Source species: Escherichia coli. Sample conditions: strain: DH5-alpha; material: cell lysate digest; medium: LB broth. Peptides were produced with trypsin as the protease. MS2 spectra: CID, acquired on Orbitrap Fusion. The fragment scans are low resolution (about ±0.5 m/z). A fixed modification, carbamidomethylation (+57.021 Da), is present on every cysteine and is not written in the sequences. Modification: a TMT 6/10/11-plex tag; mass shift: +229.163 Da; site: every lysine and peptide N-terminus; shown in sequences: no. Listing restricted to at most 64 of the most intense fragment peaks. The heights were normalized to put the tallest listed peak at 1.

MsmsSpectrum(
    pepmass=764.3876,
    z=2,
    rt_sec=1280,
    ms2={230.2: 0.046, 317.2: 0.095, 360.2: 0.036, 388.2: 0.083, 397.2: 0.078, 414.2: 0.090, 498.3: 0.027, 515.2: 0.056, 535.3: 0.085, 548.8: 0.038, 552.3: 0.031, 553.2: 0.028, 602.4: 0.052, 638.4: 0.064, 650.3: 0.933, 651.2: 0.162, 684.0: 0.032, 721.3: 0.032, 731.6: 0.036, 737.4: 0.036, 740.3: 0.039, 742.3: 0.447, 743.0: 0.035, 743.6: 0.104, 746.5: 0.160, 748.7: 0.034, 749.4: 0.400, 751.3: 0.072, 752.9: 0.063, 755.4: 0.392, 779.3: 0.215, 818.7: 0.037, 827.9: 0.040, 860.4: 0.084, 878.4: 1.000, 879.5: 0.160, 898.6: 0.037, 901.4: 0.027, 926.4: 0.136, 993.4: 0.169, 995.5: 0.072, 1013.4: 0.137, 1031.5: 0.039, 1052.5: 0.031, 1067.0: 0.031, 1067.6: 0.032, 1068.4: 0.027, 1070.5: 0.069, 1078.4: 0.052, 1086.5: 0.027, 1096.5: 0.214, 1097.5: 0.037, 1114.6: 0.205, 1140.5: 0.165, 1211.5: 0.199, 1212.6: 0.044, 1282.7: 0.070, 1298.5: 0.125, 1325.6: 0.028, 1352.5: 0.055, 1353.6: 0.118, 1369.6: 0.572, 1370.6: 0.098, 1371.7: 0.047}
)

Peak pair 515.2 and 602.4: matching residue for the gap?
A residue mass of 87.0, that of serine (S), matches the observed gap of 87.2.

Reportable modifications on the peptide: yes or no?
The answer is no.

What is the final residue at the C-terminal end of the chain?
Arginine, written R.

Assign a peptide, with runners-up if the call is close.
SAFDEFSTPAAR
Match confidence: 99%

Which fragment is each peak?
317.2 b1 or y3 | 360.2 a2 | 388.2 b2 | 397.2 y4-NH3 | 414.2 y4 | 515.2 y5 | 535.3 b3 | 602.4 y6 | 650.3 b4 | 651.2 b4 13C | 749.4 y7 | 751.3 a5 | 755.4 p-H2O++ | 779.3 b5 | 860.4 y8-H2O | 878.4 y8 | 879.5 y8 13C | 926.4 b6 | 993.4 y9 | 995.5 b7-H2O | 1013.4 b7 | 1086.5 a8 | 1096.5 b8-H2O | 1114.6 b8 | 1140.5 y10 | 1211.5 y11 or b9 | 1282.7 b10 | 1353.6 b11

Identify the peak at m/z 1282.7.
The ion b10 gives the peak at m/z 1282.7; it corresponds to the first 10 residues (SAFDEFSTPA), charge 1+.

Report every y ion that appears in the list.
y4, y5, y6, y7, y8, y9 and y10.

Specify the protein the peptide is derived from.
Glutaredoxin 2 (grxB, P0AC61), residues 108 to 119.

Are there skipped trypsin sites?
Zero missed sites.